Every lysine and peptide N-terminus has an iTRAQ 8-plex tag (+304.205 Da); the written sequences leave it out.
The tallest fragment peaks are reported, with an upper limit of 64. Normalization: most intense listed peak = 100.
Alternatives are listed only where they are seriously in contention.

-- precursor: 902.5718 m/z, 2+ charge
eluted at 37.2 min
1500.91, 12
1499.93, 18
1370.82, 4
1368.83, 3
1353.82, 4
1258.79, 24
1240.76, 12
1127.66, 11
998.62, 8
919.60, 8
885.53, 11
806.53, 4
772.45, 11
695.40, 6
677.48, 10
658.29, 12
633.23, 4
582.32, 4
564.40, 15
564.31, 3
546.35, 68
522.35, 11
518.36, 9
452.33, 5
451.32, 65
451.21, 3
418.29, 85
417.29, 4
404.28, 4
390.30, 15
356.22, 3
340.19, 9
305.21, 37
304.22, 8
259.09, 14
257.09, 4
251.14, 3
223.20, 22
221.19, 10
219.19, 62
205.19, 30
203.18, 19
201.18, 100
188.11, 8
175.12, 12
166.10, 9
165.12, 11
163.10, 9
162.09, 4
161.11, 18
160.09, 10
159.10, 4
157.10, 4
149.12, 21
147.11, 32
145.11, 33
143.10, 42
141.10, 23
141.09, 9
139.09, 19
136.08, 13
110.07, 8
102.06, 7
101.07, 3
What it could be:
  IQPEILELIK, probability 99%
Modified residues: only the fixed ones
Monoisotopic mass: 1803.1331 Da
Precursor error: -2.2 ppm
Share of listed intensity explained: 39%
Backbone bonds with an ion: 8 of 9
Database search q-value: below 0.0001
Precursor neutral mass: 1803.129 Da
Stretches of unproven order: P3-E4
Fragment ions: 101.07 (imm Q); 102.06 (imm E); 305.21 (tag ion); 340.19 (PEI internal); 356.22 (EIL internal); 390.30 (a1); 418.29 (b1); 451.32 (y1); 518.36 (a2); 546.35 (b2); 564.40 (y2); 677.48 (y3); 772.45 (b4); 806.53 (y4); 885.53 (b5); 919.60 (y5); 998.62 (b6); 1127.66 (b7); 1240.76 (b8); 1258.79 (y8); 1353.82 (b9); 1368.83 (y9-H2O)

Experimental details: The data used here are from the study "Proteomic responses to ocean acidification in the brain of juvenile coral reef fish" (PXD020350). Biological source: Acanthochromis polyacanthus. Sample conditions: material: whole brain; time: juvenile, 5 weeks old; extract: protein, tryptic peptides, SCX fractionated; mixed channels: control and elevated CO2 (short-term, long-term, inter-generational) for sensitive and tolerant parental phenotypes. Proteins were subjected to digestion with trypsin. The instrument in this experiment was Q Exactive HF.